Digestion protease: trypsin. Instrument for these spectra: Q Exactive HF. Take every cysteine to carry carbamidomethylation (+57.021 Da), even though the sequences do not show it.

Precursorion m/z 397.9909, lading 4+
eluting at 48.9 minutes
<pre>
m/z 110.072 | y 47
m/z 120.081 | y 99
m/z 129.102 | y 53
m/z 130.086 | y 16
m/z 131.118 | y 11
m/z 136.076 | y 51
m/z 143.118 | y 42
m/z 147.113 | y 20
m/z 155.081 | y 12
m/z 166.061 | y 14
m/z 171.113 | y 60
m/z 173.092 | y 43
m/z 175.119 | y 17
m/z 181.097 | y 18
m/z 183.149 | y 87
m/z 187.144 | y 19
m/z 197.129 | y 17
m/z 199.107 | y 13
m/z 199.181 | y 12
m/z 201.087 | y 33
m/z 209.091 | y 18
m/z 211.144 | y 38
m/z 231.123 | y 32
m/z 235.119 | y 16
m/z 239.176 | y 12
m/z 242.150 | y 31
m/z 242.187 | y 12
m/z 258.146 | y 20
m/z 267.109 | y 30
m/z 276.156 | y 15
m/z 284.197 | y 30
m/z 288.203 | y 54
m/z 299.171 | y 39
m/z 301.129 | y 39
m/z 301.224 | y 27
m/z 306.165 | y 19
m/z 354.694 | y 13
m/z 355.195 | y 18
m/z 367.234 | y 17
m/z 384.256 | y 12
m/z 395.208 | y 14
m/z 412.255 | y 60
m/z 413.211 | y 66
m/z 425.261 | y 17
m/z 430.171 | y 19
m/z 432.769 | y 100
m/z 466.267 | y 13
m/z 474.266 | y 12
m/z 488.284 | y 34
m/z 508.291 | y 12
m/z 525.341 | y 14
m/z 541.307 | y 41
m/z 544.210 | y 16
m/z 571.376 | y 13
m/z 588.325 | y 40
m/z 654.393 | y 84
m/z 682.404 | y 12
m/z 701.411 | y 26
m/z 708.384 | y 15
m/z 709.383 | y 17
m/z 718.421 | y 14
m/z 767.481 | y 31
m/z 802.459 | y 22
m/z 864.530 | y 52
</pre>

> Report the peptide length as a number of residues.
Length: 14 residues.

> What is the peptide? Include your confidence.
  IGLQIAEPIIKHEK - confident

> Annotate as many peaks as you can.
110.072	Imm-H
129.102	y1-H2O
130.086	y1-NH3
143.118	a2
147.113	y1
171.113	b2
173.092	int AE-CO
183.149	int PI-CO
201.087	int AE
211.144	int PI
242.150	int LQ
242.187	int IK
258.146	y2-H2O
267.109	int HE
276.156	y2
284.197	b3
299.171	int GLQ
395.208	y3-H2O
412.255	b4
413.211	y3
432.769	y7 2+
488.284	y8-H2O 2+
508.291	int IKHE
525.341	b5
541.307	y4
654.393	y5
701.411	y12-NH3 2+
718.421	int PIIKHE
767.481	y6
864.530	y7

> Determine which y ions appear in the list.
y1, y2, y3, y4, y5, y6 and y7.